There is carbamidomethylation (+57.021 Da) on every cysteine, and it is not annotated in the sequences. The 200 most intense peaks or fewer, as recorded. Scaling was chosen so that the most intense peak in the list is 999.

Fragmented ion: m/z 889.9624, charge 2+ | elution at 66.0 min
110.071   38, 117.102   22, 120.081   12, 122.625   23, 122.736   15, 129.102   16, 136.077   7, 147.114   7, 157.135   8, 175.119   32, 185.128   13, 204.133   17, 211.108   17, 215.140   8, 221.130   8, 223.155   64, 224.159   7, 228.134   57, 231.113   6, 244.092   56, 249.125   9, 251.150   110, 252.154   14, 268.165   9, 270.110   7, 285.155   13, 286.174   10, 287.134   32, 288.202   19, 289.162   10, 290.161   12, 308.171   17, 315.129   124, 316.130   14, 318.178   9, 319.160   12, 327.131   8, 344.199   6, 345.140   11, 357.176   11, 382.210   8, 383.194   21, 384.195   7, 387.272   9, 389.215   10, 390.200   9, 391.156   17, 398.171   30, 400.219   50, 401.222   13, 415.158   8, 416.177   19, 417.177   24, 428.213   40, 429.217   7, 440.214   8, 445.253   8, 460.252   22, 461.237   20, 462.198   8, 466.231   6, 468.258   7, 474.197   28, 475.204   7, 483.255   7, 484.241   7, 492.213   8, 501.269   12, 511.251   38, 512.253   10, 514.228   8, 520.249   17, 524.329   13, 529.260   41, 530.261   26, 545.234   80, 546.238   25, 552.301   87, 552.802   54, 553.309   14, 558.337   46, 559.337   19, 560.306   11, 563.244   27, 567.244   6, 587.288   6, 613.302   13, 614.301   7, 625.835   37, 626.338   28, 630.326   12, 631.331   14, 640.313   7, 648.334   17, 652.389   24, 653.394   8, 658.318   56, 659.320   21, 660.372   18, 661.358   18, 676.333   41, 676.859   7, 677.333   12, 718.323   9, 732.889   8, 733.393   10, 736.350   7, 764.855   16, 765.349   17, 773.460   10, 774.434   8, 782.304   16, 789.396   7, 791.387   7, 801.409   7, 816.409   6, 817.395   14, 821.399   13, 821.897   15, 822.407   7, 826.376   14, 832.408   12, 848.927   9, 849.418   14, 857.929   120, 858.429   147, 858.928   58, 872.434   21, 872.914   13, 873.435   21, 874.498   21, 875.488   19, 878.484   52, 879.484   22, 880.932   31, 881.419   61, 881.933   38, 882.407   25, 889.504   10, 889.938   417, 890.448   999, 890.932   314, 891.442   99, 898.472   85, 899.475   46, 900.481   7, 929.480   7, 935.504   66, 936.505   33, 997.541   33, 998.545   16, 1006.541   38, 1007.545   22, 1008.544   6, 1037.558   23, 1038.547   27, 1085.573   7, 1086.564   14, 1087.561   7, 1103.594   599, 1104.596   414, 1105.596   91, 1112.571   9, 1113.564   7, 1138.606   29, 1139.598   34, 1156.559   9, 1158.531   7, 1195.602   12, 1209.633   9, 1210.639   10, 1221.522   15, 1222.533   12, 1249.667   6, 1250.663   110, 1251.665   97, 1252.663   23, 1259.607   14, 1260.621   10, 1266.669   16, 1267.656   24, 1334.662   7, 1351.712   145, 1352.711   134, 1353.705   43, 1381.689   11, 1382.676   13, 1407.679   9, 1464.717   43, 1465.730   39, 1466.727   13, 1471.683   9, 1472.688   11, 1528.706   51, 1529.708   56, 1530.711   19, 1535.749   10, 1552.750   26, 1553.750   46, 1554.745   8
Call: AGDAITFPAGPEGAHVIR - high
Monoisotopic mass: 1777.9111 Da
Precursor error: -0.5 ppm
Bonds covered: 13 of 17
Organism: Bacteroides intestinalis
Neutral mass: 1777.910 Da
Order not fixed by the main ion series: A1-D3, P11-E12, G13-A14
Fragment assignments:
110.071: imm H
120.081: imm F
157.135: internal AI-CO
175.119: y(1)
185.128: internal AI
215.140: internal IT
221.130: internal TF-CO
231.113: internal TF-H2O
244.092: b(3)
249.125: internal TF
268.165: internal AIT-H2O
286.174: internal AIT
287.134: a(4)
288.202: y(2)
315.129: b(4)
316.130: b(4) 13C
357.176: internal GDAI
387.272: y(3)
400.219: a(5)
401.222: a(5) 13C
428.213: b(5)
429.217: b(5) 13C
468.258: y(9)^2+
501.269: a(6)
511.251: b(6)-H2O
512.253: b(6)-H2O 13C
524.329: y(4)
529.260: b(6)
530.261: b(6) 13C
552.301: y(11)^2+
552.802: y(11)^2+ 13C
553.309: y(11)^2+ 13C2
625.835: y(12)^2+
626.338: y(12)^2+ 13C
648.334: a(7)
652.389: y(6)
653.394: y(6) 13C
658.318: b(7)-H2O
659.320: b(7)-H2O 13C
676.333: b(7)
677.333: b(7) 13C
878.484: y(8)
879.484: y(8) 13C
935.504: y(9)
936.505: y(9) 13C
1006.541: y(10)
1007.545: y(10) 13C
1008.544: y(10) 13C2
1086.564: y(11)-NH3
1087.561: y(11)-NH3 13C
1103.594: y(11)
1104.596: y(11) 13C
1105.596: y(11) 13C2
1250.663: y(12)
1251.665: y(12) 13C
1252.663: y(12) 13C2
1351.712: y(13)
1352.711: y(13) 13C
1353.705: y(13) 13C2
Another precursor seems to contribute: HLGPDM(ox)DVPAGDIGVGGR (2+, m/z 889.93): b(2) 251.150, y(3) 289.162, b(3) 308.171, y(5) 445.253, b(5) 520.249, y(6) 558.337, y(10) 898.472, y(11) 997.541, y(12) 1112.571, b(12) 1221.522, y(13) 1259.607, y(15) 1471.683, y(16) 1528.706

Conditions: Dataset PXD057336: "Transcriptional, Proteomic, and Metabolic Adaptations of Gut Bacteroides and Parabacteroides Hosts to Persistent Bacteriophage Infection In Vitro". Proteins were digested with trypsin. The peptide ions were fragmented by HCD; the mass spectrometer was Orbitrap Exploris 480.